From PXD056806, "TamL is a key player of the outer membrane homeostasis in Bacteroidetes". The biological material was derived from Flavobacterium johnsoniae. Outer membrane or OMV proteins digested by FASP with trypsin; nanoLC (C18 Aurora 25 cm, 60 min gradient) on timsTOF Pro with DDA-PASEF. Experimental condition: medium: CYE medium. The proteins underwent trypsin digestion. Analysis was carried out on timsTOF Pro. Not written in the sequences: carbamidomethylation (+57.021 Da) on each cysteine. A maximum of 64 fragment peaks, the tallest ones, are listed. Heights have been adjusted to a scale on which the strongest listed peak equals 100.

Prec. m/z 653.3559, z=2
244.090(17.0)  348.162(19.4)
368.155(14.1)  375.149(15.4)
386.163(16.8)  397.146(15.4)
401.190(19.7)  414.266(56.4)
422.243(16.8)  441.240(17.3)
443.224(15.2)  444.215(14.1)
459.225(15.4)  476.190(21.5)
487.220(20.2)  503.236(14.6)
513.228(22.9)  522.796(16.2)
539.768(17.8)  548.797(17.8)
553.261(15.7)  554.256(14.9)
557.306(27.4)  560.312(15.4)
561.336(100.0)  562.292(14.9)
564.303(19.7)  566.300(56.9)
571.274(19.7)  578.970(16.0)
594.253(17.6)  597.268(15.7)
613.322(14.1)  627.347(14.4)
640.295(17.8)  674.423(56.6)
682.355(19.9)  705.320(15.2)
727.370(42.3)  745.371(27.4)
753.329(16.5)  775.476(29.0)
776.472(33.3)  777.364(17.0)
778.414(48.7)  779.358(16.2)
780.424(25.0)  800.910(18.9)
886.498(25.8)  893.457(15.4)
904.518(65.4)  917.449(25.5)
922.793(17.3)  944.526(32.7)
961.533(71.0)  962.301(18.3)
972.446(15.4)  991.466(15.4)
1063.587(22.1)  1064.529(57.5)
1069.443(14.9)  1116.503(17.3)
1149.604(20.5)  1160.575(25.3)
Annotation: [(414.266, "y4"), (561.336, "y5"), (674.423, "y6"), (775.476, "y7"), (904.518, "y8"), (961.533, "y9"), (1149.604, "y11"), (745.371, "b8"), (886.498, "y8-H2O"), (944.526, "y9-NH3"), (522.796, "y10-H2O 2+"), (566.300, "y11-H2O 2+"), (513.228, "b6-H2O"), (727.370, "b8-H2O"), (375.149, "internal STGE")]
Possible sequences: {"GVSTGETIFPVAK": 0.99}
Modifications: none
Monoisotopic mass: 1304.6976 Da
Precursor mass error: -0.3 ppm
Intensity explained: 40%
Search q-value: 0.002
Source protein: YaiO beta-barrel domain-containing protein (Fjoh_3923, A5FCY8)
Species: Flavobacterium johnsoniae
Precursor neutral mass: 1304.697 Da
Stretches of unproven order: G1-V2, S3-T4, P10-K13